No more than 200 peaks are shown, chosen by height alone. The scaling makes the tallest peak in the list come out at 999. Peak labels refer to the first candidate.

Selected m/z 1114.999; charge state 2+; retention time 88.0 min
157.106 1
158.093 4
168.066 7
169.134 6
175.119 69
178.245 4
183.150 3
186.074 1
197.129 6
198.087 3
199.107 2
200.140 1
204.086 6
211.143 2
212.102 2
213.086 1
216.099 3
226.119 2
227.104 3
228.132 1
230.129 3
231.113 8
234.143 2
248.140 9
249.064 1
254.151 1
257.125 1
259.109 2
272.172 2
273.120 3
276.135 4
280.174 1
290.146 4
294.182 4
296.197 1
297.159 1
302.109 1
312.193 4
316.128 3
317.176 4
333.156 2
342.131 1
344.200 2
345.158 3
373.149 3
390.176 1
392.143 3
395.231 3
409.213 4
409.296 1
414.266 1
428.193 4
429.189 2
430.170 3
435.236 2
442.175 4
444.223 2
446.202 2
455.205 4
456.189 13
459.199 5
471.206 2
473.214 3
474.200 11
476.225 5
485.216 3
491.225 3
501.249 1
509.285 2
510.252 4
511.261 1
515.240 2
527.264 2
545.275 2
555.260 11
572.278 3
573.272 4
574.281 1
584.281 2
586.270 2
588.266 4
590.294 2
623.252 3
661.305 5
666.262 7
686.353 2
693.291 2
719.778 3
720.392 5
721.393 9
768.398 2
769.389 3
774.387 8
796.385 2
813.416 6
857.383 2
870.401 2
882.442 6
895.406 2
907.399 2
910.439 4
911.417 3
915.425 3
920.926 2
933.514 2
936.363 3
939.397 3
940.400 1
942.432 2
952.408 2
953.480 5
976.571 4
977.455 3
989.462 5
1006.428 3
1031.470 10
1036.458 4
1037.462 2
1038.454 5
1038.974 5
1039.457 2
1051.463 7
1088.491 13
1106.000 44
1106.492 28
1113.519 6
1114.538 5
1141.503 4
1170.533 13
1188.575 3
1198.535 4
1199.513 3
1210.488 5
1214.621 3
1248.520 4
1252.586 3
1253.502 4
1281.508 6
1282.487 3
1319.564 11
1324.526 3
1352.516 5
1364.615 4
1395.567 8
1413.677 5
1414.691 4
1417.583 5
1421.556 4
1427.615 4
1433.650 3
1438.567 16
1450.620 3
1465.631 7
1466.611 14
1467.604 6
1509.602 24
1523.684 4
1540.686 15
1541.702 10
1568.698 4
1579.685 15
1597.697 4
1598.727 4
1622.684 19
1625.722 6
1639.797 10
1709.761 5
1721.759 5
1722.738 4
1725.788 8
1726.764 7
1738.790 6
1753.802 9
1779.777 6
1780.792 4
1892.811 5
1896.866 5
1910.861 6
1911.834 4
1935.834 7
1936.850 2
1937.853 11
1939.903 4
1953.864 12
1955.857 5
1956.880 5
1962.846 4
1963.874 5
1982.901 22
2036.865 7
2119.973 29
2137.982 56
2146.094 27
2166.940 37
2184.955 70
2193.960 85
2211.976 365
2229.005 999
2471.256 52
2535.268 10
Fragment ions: none
Candidate sequences: no confident match
Measured neutral mass: 2227.983 Da

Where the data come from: The study traces how sperm conjugation evolved across arthropods and uses comparative proteomics of spermatostyles (sperm conjugate structures) from true bugs to test for molecular convergence with beetles. Spermatostyles pooled from several males were prepared in two replicate samples per species, each split into four gel slices. Sample conditions: organism: Cuerna striata; material: spermatostyles (pooled from several males); extract: SDS-PAGE gel slice, in-gel tryptic digest; fraction: gel slice 2. Proteins were cut into peptides with trypsin. Measurements were performed with Orbitrap Fusion Lumos as the instrument.